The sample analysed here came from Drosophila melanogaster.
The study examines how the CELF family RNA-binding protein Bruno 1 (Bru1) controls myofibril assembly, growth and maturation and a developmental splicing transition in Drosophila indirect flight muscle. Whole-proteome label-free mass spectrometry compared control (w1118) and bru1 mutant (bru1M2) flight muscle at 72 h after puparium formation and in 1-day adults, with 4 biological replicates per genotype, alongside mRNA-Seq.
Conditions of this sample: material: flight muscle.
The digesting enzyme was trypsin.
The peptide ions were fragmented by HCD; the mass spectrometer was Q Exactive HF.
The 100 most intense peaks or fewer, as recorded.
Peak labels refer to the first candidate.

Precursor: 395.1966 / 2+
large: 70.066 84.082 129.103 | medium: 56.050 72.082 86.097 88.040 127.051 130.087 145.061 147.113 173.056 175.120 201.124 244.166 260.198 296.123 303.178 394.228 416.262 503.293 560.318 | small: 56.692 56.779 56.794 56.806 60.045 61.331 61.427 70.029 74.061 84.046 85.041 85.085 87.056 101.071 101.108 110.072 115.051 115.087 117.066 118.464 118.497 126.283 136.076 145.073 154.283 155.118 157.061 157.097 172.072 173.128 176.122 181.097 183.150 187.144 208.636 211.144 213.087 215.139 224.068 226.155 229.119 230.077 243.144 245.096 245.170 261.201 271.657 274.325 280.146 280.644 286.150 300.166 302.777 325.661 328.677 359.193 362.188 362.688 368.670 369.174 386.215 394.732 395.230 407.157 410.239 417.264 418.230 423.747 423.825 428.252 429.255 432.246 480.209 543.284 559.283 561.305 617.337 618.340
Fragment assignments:
175.120	y1
303.178	y2
416.262	y3
503.293	y4
560.318	y5
617.337	y6
173.056	b2
230.077	b3
286.150	y2-NH3
243.144	y4-H2O++
543.284	y5-NH3
271.657	y5-H2O++
300.166	y6-H2O++
328.677	y7-H2O++
88.040	a1
145.061	a2
172.072	internal GGG
60.045	imm S
84.046	imm Q-NH3
86.097	imm L/I
101.071	imm Q
176.122	y1 13C
417.264	y3 13C
618.340	y6 13C
Plausible peptides:
1) DGGGSLQR [almost certain, 99%]
PTMs: none
Formula: C30H52N12O13
Monoisotopic mass: 788.3777 Da
Precursor mass error: +1.2 ppm
Cleavages seen: 6 of 7
Protein's organism: Drosophila melanogaster
Stretches of unproven order: D1-G2